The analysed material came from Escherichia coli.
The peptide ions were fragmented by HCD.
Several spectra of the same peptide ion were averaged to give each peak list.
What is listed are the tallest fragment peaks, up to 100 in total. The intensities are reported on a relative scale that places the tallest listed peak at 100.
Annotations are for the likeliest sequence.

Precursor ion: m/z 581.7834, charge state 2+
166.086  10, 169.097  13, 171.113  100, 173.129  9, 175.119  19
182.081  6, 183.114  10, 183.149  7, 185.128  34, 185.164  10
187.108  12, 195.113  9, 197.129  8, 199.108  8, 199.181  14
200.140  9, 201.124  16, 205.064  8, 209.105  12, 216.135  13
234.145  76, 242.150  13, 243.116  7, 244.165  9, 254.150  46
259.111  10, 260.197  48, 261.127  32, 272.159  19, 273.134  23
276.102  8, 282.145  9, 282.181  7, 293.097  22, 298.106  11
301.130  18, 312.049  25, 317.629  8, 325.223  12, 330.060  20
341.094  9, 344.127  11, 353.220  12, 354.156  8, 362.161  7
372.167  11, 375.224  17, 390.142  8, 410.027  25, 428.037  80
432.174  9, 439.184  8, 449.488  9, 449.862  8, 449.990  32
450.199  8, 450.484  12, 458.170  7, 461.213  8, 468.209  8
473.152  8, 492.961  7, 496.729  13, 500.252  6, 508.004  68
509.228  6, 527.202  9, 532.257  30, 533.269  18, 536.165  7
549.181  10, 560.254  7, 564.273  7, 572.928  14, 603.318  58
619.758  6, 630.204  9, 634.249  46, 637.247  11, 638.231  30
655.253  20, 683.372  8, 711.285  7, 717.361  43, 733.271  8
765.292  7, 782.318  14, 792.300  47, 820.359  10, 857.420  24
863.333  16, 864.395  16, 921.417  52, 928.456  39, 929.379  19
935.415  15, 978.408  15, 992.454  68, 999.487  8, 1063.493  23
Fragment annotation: 260.20 = y2 +LK | 375.22 = y3 +D | 603.32 = y5 +PM | 717.36 = y6 +N | 864.40 = y7 +M[+15.9949] | 921.42 = y8 +G | 461.21 = y8++ | 992.45 = y9 +A | 496.73 = y9++ | 1063.49 = y10 +A | 171.11 = b2 +VA | 242.15 = b3 +A | 560.25 = b6 +GM[+15.9949]N | 857.42 = y8-CH4SO | 928.46 = y9-CH4SO | 999.49 = y10-CH4SO | 532.26 = a6 | 276.10 = int. AGM[+15.9949] | 344.13 = int. PMD | 390.14 = int. AGM[+15.9949]N | 458.17 = int. NPMD | 533.27 = a6 M+1
Possible peptides:
1. VAAGM[+15.9949]NPMDLK [99%]
Molecular formula: C48H83N13O16S2
Monoisotopic mass: 1161.5522 Da
From protein: Chaperonin GroEL (groEL, P0A6F5)
Protein positions: 107-117
Species: Escherichia coli
Order not fixed by the main ion series: P7-M8, L10-K11